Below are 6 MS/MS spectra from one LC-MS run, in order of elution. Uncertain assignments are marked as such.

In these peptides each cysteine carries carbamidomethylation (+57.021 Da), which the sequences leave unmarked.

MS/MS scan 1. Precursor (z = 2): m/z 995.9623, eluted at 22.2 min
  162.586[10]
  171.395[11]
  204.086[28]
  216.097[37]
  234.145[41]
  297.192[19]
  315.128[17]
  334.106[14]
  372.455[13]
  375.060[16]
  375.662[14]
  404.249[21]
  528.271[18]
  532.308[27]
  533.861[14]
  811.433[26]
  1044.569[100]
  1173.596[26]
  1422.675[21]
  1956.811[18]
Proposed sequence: SQSEEQEEPAKTDQAVSK
Conf.: 0.90
Elemental formula: C80H131N23O36
Peak annotations: 216.097 b2, 234.145 y2, 297.192 int PAK, 315.128 int DQA, 404.249 y4, 532.308 y5, 1044.569 y10, 1173.596 y11

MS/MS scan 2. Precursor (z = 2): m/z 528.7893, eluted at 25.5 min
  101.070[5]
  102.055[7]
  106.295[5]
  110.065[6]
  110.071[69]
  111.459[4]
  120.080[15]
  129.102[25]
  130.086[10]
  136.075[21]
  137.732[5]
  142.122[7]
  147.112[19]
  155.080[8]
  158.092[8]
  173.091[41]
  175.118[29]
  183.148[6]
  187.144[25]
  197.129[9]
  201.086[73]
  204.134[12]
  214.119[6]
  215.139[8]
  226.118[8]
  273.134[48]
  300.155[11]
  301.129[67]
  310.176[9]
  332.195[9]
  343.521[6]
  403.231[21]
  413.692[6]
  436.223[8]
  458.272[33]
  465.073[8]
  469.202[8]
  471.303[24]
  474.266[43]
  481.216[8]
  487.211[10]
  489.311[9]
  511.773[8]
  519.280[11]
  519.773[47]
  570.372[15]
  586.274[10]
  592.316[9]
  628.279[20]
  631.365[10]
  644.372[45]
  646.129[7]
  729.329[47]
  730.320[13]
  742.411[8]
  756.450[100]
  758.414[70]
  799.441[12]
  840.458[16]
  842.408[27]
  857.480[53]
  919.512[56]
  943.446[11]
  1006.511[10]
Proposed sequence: HYWVPAKR
Conf.: 0.99
Elemental formula: C51H73N15O10
Peak annotations: 110.071 imm. H, 136.075 imm. Y, 158.092 y1-NH3, 175.118 y1, 273.134 a2, 301.129 b2, 469.202 b3-H2O, 471.303 y4, 487.211 b3, 570.372 y5, 586.274 b4, 756.450 y6, 919.512 y7

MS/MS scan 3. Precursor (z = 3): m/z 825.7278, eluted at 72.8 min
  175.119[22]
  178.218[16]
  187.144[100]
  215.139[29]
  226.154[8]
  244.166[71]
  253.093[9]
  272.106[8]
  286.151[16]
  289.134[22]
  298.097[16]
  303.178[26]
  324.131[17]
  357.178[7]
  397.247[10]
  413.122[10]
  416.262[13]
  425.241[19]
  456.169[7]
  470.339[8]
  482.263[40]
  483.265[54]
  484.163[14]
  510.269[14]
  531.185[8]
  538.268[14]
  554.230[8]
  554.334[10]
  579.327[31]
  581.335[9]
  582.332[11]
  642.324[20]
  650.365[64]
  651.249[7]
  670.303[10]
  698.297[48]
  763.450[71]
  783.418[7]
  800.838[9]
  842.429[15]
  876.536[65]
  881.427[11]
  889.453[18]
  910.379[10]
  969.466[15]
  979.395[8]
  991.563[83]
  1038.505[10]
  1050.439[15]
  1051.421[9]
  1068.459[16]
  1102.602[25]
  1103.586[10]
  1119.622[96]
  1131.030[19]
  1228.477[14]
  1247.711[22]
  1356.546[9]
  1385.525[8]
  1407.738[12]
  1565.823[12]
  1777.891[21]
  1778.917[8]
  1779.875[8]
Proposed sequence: TIADHCPDSACKQDLLAYLQR
Conf.: 0.99
Elemental formula: C104H167N31O35S2
Peak annotations: 175.119 y1, 187.144 a2, 215.139 b2, 253.093 int DH, 286.151 y2-NH3, 289.134 int CK, 298.097 int HC, 303.178 y2, 324.131 int ADH, 357.178 int QDL, 416.262 y3, 484.163 int ADHC, 510.269 a5, 531.185 int PDSAC, 538.268 b5, 579.327 y4, 650.365 y5, 670.303 a6, 698.297 b6, 763.450 y6, 783.418 y13^2+, 876.536 y7, 889.453 y15^2+, 910.379 b8, 969.466 y16^2+, 979.395 b9-H2O, 991.563 y8, 1050.439 b10-H2O, 1068.459 b10, 1102.602 y9-NH3, 1119.622 y9, 1131.030 y19^2+, 1228.477 b11, 1247.711 y10, 1407.738 y11, 1565.823 y13, 1777.891 y15

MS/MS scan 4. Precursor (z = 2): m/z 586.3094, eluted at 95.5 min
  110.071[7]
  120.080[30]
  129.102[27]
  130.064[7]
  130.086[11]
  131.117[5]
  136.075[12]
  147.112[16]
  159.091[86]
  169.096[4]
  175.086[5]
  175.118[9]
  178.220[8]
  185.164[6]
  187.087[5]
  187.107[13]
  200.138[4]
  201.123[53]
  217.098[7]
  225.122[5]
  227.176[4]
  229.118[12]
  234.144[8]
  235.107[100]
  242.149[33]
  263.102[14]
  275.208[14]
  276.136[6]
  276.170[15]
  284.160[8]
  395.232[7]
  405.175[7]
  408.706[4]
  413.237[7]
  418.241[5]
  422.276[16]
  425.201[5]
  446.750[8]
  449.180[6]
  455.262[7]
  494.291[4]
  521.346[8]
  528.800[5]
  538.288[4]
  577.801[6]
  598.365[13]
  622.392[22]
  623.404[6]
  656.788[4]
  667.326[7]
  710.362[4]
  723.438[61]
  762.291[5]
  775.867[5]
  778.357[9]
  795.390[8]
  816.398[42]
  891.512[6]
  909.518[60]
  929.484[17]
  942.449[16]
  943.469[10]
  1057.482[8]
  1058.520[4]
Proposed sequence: DFWTTVFKK
Conf.: 0.99
Elemental formula: C58H82N12O14
Peak annotations: 120.080 imm. F, 129.102 y1-H2O, 130.086 y1-NH3, 147.112 y1, 159.091 imm. W, 201.123 int TV, 235.107 a2, 263.102 b2, 275.208 y2, 276.170 int FK, 422.276 y3, 446.750 y7-NH3^2+, 449.180 b3, 455.262 y7^2+, 521.346 y4, 528.800 y8^2+, 577.801 prec-NH3^2+, 622.392 y5, 723.438 y6, 891.512 y7-H2O, 909.518 y7

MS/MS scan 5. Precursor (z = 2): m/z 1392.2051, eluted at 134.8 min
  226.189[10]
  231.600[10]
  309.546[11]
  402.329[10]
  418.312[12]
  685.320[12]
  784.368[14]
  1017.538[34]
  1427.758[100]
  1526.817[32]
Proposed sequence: AATTEPTEVEEVVPALEPTETLLSEK
Conf.: 0.60
Peak annotations: 1017.538 y9, 1427.758 y13, 1526.817 y14

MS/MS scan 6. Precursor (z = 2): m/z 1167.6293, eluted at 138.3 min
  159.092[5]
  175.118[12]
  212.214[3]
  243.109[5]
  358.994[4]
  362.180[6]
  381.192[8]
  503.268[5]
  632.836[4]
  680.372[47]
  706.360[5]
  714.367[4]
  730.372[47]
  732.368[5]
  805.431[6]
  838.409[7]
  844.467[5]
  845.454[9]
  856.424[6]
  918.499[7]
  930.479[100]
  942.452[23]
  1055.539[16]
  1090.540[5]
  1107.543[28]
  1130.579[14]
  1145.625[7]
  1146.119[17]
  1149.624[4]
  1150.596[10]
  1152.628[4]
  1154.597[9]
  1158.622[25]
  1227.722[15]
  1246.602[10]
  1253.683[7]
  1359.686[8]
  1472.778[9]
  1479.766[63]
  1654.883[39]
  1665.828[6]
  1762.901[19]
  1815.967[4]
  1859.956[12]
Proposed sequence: GANFLTQILLRPGASDLTGSFR
Conf.: 0.90
Elemental formula: C104H168N30O31
Peak annotations: 175.118 y1, 243.109 b3, 680.372 y6, 732.368 b7, 845.454 b8, 1107.543 y11, 1158.622 prec-H2O^2+, 1227.722 b11, 1472.778 y14-NH3, 1654.883 b16

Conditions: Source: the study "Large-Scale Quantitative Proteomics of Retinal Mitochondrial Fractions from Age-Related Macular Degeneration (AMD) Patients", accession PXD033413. Material from Homo sapiens was analysed. Sample details: material: retinal pigment epithelium, organelle-enriched fraction; clinical group: no AMD (Minnesota Grading System stage 1). Proteins were digested with trypsin. Spectrometer: Orbitrap Fusion Lumos.